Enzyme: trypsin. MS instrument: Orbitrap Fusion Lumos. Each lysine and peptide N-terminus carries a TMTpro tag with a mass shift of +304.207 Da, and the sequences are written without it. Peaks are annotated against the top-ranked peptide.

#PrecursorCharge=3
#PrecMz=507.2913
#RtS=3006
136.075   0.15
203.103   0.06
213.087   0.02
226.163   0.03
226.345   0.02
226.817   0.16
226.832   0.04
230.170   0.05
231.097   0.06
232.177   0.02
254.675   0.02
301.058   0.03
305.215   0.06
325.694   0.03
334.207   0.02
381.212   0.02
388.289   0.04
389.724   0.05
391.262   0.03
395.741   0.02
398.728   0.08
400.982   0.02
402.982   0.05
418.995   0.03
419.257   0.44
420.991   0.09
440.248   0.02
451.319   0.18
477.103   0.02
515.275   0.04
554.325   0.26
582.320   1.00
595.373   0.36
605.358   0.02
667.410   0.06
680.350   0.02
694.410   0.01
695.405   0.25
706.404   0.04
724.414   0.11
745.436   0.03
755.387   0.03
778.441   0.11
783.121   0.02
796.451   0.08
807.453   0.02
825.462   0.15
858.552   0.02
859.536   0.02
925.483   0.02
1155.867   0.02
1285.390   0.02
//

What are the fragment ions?
582.320	b2
419.257	b1
595.373	y3
554.325	a2
695.405	b3
451.319	y1
825.462	y5
136.075	imm(Y)
778.441	b4-H2O
724.414	y4
796.451	b4
305.215	cleaved tag
203.103	int. TE-CO
231.097	int. TE
667.410	a3
706.404	y4-H2O
391.262	a1
226.163	y1^2
254.675	y2^2
807.453	y5-H2O
213.087	int. TE-H2O

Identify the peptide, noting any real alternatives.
{"NYITESGK": "near certain"}

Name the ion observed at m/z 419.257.
The peak at m/z 419.257 is assigned to b1, which represents the first residue (N), charge 1+.